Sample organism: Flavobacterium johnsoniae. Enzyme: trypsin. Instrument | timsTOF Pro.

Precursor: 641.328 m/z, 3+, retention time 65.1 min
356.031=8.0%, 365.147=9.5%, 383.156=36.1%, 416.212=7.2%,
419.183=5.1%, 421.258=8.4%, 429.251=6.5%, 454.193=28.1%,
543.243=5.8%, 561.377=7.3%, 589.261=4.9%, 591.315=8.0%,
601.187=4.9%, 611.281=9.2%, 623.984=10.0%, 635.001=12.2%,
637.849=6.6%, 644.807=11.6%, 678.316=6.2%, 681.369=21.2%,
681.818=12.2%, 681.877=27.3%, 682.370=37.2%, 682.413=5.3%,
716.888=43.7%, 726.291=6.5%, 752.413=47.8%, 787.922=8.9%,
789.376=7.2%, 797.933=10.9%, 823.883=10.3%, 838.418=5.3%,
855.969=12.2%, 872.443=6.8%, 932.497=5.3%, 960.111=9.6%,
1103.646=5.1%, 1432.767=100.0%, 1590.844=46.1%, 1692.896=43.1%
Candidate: Q[+0.9840]TTSAASDVFMARPILGR
P(correct): 0.65
Runners-up: QTTSAASDVFMARPILGR selected as M+1 - 0.15
Observed mass: 1920.962 Da
Ions assigned for the leading candidate:
637.849 → y11++
681.369 → y12++ +S
1432.767 → y13 +A
716.888 → y13++
752.413 → y14++ +A
1590.844 → y15 +S
419.183 → b4
789.376 → b15++
543.243 → b6-H2O